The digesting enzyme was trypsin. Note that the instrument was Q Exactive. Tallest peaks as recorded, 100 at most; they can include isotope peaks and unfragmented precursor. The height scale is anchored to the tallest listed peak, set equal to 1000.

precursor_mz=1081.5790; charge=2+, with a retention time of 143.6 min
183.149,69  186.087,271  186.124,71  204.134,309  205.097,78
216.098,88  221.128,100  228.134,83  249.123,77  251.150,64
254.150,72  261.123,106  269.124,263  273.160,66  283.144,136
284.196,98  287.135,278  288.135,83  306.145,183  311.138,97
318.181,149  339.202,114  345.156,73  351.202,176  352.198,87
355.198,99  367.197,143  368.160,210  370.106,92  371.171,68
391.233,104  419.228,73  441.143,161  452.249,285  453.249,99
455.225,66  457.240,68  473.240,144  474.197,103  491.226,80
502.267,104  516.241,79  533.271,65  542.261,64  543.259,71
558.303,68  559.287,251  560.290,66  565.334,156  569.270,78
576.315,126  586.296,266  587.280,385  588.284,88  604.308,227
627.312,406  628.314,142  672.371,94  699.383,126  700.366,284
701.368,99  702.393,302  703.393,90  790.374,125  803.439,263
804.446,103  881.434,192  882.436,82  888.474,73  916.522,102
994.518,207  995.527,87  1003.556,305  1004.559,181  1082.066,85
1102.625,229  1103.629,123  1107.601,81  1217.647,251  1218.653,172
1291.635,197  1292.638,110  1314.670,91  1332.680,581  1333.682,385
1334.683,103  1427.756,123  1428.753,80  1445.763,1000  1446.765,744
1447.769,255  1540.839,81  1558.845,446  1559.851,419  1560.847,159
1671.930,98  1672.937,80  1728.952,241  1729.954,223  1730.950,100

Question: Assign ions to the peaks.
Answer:
- 204.13: y(2)
- 351.20: y(3)
- 452.25: y(4)
- 565.33: y(5)
- 702.39: y(6)
- 803.44: y(7)
- 916.52: y(8)
- 1003.56: y(9)
- 1102.63: y(10)
- 1217.65: y(11)
- 1332.68: y(12)
- 1445.76: y(13)
- 1558.85: y(14)
- 1671.93: y(15)
- 1728.95: y(16)
- 186.09: b(2)
- 287.14: b(3)
- 491.23: b(5)
- 604.31: b(6)
- 186.12: y(2)-H2O
- 1314.67: y(12)-H2O
- 1427.76: y(13)-H2O
- 1540.84: y(14)-H2O
- 269.12: b(3)-H2O
- 474.20: b(5)-NH3
- 586.30: b(6)-H2O
- 587.28: b(6)-NH3
- 699.38: b(7)-H2O
- 700.37: b(7)-NH3
- 576.32: a(6)
- 205.10: int. FG
- 216.10: int. NT
- 221.13: int. TF-CO
- 249.12: int. TF
- 251.15: int. HL
- 284.20: int. GLI
- 288.14: int. TFG-H2O
- 306.15: int. TFG
- 318.18: int. FGL
- 352.20: int. LTH
- 419.23: int. TFGL
- 453.25: y(4) M+1
- 588.28: b(6)-NH3 M+1
- 701.37: b(7)-NH3 M+1
- 703.39: y(6) M+1
- 804.45: y(7) M+1
- 1004.56: y(9) M+1
- 1103.63: y(10) M+1
- 1218.65: y(11) M+1
- 1333.68: y(12) M+1
- 1334.68: y(12) M+2
- 1428.75: y(13)-H2O M+1
- 1446.77: y(13) M+1
- 1447.77: y(13) M+2
- 1559.85: y(14) M+1
- 1560.85: y(14) M+2
- 1672.94: y(15) M+1
- 1729.95: y(16) M+1
- 1730.95: y(16) M+2

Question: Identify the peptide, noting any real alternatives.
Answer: ANTFGLILDDVSLTHLTFGK
Confidence: high, 99%
Close rivals: nothing close

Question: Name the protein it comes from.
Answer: Prohibitin (A0A8P4G4F4), residues 157 to 176; the same sequence is also encoded elsewhere (other genes: 1).